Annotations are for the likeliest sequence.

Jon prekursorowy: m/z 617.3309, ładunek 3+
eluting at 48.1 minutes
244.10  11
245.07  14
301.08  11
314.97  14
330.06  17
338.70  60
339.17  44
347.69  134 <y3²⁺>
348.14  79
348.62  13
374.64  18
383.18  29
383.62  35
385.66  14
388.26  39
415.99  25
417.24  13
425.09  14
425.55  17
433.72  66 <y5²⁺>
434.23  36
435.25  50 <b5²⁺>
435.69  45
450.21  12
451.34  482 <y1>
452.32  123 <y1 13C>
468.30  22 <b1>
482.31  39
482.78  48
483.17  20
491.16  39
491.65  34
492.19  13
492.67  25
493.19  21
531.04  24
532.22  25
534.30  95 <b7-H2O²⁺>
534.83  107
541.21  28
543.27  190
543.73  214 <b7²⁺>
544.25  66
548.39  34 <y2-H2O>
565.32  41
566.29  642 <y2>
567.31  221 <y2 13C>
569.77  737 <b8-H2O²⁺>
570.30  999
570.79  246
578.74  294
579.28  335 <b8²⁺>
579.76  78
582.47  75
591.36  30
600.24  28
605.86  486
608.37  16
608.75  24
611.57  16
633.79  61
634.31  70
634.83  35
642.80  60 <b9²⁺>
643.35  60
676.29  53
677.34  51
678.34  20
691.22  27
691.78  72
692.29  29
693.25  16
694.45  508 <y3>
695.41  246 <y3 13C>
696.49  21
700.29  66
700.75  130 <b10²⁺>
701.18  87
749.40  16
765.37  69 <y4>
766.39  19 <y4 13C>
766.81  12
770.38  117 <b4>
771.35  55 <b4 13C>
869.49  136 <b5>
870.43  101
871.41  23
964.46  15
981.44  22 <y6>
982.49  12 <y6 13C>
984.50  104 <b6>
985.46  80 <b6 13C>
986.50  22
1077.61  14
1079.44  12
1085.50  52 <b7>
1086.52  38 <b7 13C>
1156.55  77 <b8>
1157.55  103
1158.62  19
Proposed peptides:
- [+304.2071]-YSSQVDTAQDK[+304.2071], probability 0.99
PTMs: a TMTpro tag on the N-terminus and a TMTpro tag on K11
Formula: C67[13C]14H130N16[15N]4O28
Calculated mass: 1848.9715 Da
Mass error: -0.3 ppm
Cleavages seen: 8 of 10
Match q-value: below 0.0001
Observed mass: 1848.971 Da

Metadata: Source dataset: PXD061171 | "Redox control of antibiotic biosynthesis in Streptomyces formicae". Sample from Streptomyces formicae. Sample conditions: material: whole-cell biomass; medium: SFM agar; time: 5 days growth. For digestion, trypsin was used. Instrument: Orbitrap Eclipse (fragmentation by CID). MS2 resolution: low (0.5 m/z tolerance).